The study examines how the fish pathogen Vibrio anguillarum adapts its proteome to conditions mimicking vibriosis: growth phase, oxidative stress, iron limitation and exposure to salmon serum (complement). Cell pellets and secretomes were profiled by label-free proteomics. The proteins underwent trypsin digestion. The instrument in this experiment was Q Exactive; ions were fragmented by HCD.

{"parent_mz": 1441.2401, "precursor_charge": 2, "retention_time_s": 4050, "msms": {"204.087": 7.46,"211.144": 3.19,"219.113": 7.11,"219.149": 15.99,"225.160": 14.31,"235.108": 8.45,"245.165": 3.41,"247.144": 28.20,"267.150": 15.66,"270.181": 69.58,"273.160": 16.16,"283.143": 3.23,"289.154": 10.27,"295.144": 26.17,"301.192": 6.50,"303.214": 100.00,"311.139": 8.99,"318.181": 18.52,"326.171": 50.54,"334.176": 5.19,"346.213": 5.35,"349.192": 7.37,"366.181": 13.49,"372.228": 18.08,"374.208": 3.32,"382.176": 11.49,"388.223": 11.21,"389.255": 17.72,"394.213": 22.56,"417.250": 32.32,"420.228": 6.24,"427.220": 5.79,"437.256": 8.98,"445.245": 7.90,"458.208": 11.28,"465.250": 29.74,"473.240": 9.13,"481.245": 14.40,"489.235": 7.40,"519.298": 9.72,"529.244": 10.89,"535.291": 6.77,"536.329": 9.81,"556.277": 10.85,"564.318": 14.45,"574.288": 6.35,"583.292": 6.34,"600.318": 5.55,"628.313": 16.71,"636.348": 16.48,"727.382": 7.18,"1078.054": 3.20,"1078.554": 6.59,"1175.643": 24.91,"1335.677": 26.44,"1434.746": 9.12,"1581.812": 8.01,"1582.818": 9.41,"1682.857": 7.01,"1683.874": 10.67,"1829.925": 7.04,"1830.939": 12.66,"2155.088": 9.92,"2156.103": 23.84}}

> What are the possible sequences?
#1 AVVFFYPLDFTFVC[+57.0215]PSELIAFDKR	0.99

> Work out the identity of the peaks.
b3+ at 270.181 | y2+ at 303.214 | int. PLD at 326.171 | int. VVF at 346.213 | int. YPL at 374.208 | a4+ at 389.255 | int. VFF at 394.213 | b4+ at 417.250 | int. PSEL at 427.220 | int. FFY at 458.208 | int. PLDF at 473.240 | int. YPLD at 489.235 | b5+ at 564.318 | int. PLDFT at 574.288 | y5+ at 636.348 | b6+ at 727.382 | y18++ at 1078.054 | y18++ M+1 at 1078.554 | y10+ at 1175.643 | y11+ at 1335.677 | y12+ at 1434.746 | y13+ at 1581.812 | y13+ M+1 at 1582.818 | y14+ at 1682.857 | y14+ M+1 at 1683.874 | y15+ at 1829.925 | y15+ M+1 at 1830.939 | y18+ at 2155.088 | y18+ M+1 at 2156.103

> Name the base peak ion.
Peak m/z 303.214 -> y2+: the last 2 residues (KR), charge 1+.

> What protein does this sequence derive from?
Thioredoxin peroxidase (DYL72_11195, A0A191W1Y9), residues 37 to 60.